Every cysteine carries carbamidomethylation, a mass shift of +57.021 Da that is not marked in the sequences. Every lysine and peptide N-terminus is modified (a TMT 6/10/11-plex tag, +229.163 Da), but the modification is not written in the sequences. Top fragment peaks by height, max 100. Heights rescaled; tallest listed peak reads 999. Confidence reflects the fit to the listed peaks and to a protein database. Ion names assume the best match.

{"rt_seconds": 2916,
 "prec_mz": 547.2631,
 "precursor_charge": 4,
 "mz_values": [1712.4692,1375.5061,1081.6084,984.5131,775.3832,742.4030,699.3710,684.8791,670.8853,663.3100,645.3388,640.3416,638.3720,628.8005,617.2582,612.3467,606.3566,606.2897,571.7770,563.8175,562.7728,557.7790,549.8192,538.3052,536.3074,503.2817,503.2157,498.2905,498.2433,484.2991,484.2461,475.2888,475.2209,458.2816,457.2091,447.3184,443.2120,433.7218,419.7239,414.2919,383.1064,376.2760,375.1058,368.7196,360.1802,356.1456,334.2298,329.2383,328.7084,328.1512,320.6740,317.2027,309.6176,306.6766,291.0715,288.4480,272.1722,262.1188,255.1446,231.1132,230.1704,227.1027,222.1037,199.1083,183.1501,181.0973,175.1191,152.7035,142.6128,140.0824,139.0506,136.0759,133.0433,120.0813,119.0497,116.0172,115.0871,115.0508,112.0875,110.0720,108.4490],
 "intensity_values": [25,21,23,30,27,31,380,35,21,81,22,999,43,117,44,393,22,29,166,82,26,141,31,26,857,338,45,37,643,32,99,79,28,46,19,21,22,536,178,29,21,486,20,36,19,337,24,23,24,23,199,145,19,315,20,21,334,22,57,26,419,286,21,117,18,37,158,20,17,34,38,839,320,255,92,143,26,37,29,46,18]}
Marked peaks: imm. H at 110.07, imm. F at 120.08, imm. C(cam) at 133.04, imm. Y at 136.08, int PE-CO at 199.11, int PE at 227.10, intact tag at 230.17, int FN at 262.12, b1 at 317.20, b3(2+) at 320.67, int PEE at 356.15, y1 at 376.28, b5(2+) at 433.72, y5-NH3(2+) at 457.21, a2 at 475.29, b6(2+) at 498.24, int PEEF at 503.22, b2 at 503.28, y2 at 536.31, b7-H2O(2+) at 562.77, b7(2+) at 571.78, a3 at 612.35, int PEEFN at 617.26, b8(2+) at 628.80, b3 at 640.34, y3 at 699.37
Top candidate: SWHPEEFNCAYCK
Assignment confidence: 99%
Chemical formula: C92[13C]8H142N22[15N]2O27S2; Theoretical neutral mass: 2185.0127 Da; Precursor error: +4.9 ppm; Share of listed intensity explained: 74%; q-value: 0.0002; Taxon: Mus musculus; Stretches of unproven order: P4-E5, C9-A10

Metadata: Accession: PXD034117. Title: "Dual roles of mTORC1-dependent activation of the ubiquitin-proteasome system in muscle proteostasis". The sample comes from Mus musculus. Conditions of this sample: material: skeletal muscle. enzyme=trypsin. Run on Q Exactive HF.